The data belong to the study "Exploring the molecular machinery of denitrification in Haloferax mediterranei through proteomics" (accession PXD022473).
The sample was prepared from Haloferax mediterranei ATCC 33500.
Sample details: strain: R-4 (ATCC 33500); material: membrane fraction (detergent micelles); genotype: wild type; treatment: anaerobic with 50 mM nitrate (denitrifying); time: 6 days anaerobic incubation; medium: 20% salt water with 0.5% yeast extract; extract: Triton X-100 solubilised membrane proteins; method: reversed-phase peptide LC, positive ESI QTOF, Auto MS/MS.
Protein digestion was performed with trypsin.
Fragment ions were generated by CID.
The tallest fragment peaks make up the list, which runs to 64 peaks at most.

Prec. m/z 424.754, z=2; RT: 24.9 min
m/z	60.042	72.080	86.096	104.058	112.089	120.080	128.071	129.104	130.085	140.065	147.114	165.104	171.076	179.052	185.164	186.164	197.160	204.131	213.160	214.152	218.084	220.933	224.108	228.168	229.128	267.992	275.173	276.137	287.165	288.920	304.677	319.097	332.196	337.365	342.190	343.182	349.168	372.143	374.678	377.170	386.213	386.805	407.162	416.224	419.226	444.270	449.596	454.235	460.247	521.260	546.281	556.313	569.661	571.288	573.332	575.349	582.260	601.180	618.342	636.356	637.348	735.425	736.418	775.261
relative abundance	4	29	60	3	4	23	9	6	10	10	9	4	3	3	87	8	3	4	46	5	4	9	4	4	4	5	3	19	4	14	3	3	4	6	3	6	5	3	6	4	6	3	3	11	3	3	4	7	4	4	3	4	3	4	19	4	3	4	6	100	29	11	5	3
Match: LVSSTTLK - about even, 60%
Neutral mass: 847.493 Da
Explained peaks: [(72.080, "immonium V"), (86.096, "immonium L/I"), (129.104, "y1-H2O+"), (130.085, "y1-NH3+"), (147.114, "y1+"), (185.164, "a2+"), (213.160, "b2+"), (618.342, "y6-H2O+"), (636.356, "y6+"), (735.425, "y7+")]